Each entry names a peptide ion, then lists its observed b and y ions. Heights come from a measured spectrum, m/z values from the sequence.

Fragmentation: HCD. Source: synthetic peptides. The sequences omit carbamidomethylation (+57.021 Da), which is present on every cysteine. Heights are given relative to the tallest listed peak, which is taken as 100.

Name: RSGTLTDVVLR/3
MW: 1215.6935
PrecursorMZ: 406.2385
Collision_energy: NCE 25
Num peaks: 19
175.1190 19 y1
194.1394 1 y3²⁺
243.6736 6 y4²⁺
258.1505 1 b5²⁺
288.2030 34 y2
301.1619 3 b3
301.1870 1 y5²⁺
308.6743 12 b6²⁺
351.7109 5 y6²⁺
366.1878 2 b7²⁺
387.2714 100 y3
402.2096 60 b4
486.3398 62 y4
515.2936 92 b5
601.3668 87 y5
616.3413 13 b6
702.4145 29 y6
731.3682 53 b7
830.4366 6 b8

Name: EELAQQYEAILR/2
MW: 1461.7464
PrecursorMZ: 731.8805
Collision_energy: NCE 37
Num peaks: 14
175.1190 43 y1
259.0925 100 b2
288.2030 26 y2
372.1765 20 b3
401.2871 14 y3
443.2137 5 b4
472.3242 49 y4
571.2722 1 b5
601.3668 32 y5
764.4301 64 y6
892.4887 57 y7
1020.5472 49 y8
1091.5844 51 y9
1204.6685 13 y10

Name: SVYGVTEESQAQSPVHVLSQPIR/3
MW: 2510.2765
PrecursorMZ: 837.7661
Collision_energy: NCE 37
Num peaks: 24
175.1190 44 y1
187.1077 42 b2
350.1711 13 b3
385.2558 47 y3
407.1925 21 b4
475.2825 24 y8²⁺
513.3143 8 y4
573.3431 13 y10²⁺
600.3464 45 y5
616.8591 12 y11²⁺
680.8884 6 y12²⁺
713.4304 82 y6
716.4070 7 y13²⁺
812.4988 61 y7
823.9523 16 y15²⁺
888.4736 7 y16²⁺
949.5578 55 y8
1003.5187 6 y18²⁺
1048.6262 11 y9
1081.5636 7 y20²⁺
1145.6790 100 y10
1232.7109 58 y11
1360.7695 29 y12
1431.8066 28 y13

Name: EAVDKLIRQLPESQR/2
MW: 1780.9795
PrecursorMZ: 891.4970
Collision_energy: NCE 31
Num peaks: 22
175.1190 12 y1
201.0870 3 b2
303.1775 2 y2
390.2096 18 y3
415.1823 1 b4
543.2773 1 b5
563.8200 1 y9²⁺
616.3049 11 y5
620.3621 3 y10²⁺
656.3614 5 b6
684.4095 100 y11²⁺
729.3890 4 y6
741.9230 3 y12²⁺
769.4454 2 b7
804.4412 1 b14²⁺
826.9758 13 y14²⁺
857.4476 7 y7
925.5466 3 b8
1053.6051 2 b9
1166.6892 6 b10
1392.7845 7 b12
1607.8751 3 b14

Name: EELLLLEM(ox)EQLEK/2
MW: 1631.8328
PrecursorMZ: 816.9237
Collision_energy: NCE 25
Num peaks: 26
147.1128 11 y1
259.0925 38 b2
276.1554 13 y2
372.1765 67 b3
389.2395 14 y3
485.2606 46 b4
517.2980 9 y4
518.2550 3 y8²⁺
574.7970 8 y9²⁺
598.3447 31 b5
631.3391 6 y10²⁺
646.3406 9 y5
687.8811 10 y11²⁺
711.4287 11 b6
793.3760 23 y6
840.4713 4 b7
922.4186 72 y7
987.5067 2 b8
1035.5027 100 y8
1116.5493 2 b9
1148.5868 75 y9
1244.6079 3 b10
1261.6708 21 y10
1357.6919 3 b11
1374.7549 6 y11
1486.7345 1 b12

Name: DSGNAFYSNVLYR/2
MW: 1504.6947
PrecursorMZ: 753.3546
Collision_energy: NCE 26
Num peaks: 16
175.1190 7 y1
203.0663 7 b2
338.1823 15 y2
374.1306 13 b4
445.1678 32 b5
451.2664 17 y3
550.3348 6 y4
592.2361 10 b6
664.3777 10 y5
751.4097 53 y6
755.2995 3 b7
914.4730 100 y7
1055.4429 3 b10
1061.5415 82 y8
1132.5786 25 y9
1303.6429 2 y11

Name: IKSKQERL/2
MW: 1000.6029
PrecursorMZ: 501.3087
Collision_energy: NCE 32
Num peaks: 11
242.1863 9 b2
288.2030 4 y2
329.2183 2 b3
337.2032 1 y5²⁺
380.7192 6 y6²⁺
435.7614 6 b7²⁺
444.7667 55 y7²⁺
545.3042 12 y4
673.3992 12 y5
760.4312 100 y6
888.5261 10 y7